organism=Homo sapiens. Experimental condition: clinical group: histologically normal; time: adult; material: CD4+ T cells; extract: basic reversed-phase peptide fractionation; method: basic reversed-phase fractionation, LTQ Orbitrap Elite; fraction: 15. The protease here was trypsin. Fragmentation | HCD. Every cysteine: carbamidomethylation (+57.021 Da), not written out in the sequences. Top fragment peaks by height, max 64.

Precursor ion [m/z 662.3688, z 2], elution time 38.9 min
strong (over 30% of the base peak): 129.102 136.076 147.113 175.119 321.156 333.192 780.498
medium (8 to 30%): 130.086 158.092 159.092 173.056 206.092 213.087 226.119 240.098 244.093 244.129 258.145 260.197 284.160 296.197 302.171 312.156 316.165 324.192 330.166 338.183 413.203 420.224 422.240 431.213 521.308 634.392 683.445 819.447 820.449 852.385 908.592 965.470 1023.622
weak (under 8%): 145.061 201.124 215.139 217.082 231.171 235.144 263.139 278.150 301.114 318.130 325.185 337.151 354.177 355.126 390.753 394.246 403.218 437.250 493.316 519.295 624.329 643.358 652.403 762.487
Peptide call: [+43.0058]-EQDKPPNLVLK
Probability correct: 0.99
PTMs: carbamylation on the N-terminus
Molecular formula: C58H98N16O19
Calculated mass: 1322.7194 Da
Precursor mass error: +2.7 ppm
Matched intensity: 35%
Backbone bonds with an ion: 9 of 10
Species: Homo sapiens
What each peak is: 129.102: y1-18, 130.086: y1-17, 145.061: a1, 147.113: y1, 173.056: b1, 260.197: y2, 301.114: b2, 325.185: internal PNL, 390.753: y7(2+), 422.240: internal PPNL, 437.250: internal KPPN, 521.308: internal PPNLV, 634.392: internal PPNLVL, 683.445: y6, 780.498: y7, 852.385: b7, 908.592: y8, 965.470: b8, 1023.622: y9